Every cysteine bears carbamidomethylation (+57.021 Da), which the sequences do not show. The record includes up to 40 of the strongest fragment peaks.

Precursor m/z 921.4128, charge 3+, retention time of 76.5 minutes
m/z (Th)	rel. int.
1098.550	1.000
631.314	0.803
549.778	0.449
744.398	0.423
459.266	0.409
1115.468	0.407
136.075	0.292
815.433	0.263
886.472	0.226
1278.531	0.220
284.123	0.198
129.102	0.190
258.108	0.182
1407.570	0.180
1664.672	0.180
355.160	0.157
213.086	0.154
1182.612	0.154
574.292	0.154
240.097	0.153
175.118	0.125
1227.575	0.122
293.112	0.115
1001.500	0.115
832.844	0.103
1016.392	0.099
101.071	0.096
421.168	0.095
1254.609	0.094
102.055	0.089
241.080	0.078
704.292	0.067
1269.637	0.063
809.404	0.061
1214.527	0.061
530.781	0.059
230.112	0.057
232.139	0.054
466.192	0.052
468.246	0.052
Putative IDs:
* KFGYEM(+15.99)EDVYEQEPDAALGN(+0.98)GGLGR | 99%
Molecular formula: C119H176N30O44S
Calculated mass: 2761.2177 Da
Precursor error: -0.4 ppm
Explained intensity: 89%
Bonds covered: 14 of 24
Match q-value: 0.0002
Protein: Alpha-1,4 glucan phosphorylase (AXG93_4145s1050, A0A176WM91)
Location: 178-202
Fragment assignments: 175.12 is y1; 232.14 is y2; 459.27 is y5; 574.29 is y6; 631.31 is y7; 744.40 is y8; 815.43 is y9; 886.47 is y10; 1001.50 is y11; 1098.55 is y12; 549.78 is y12++; 1016.39 is b8; 1115.47 is b9; 1278.53 is b10; 1407.57 is b11; 704.29 is b11++; 1664.67 is b13; 832.84 is b13++; 1214.53 is b10-CH4SO; 213.09 is internal PD; 230.11 is internal EQ-CO; 240.10 is internal EQ-H2O; 258.11 is internal EQ; 284.12 is internal PDA; 293.11 is internal YE; 355.16 is internal QEP; 421.17 is internal YEQ; 468.25 is internal PDAAL; 101.07 is imm. Q; 102.06 is imm. E; 136.08 is imm. Y

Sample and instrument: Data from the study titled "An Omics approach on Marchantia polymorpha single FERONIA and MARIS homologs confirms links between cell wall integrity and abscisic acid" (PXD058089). Sample source (organism): Marchantia polymorpha. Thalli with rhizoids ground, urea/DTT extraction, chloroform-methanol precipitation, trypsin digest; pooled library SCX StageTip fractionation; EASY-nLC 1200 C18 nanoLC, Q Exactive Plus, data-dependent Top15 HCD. Sample conditions: run type: fraction series; material: thallus with rhizoids; pooled conditions: Tak-1, Tak-2, Mpfer-1, Mpmri-1; extract: strong cation exchange fractionation; fraction: SCX fraction 7. The protease here was trypsin. Fragmentation was carried out by HCD, with Q Exactive Plus as the instrument.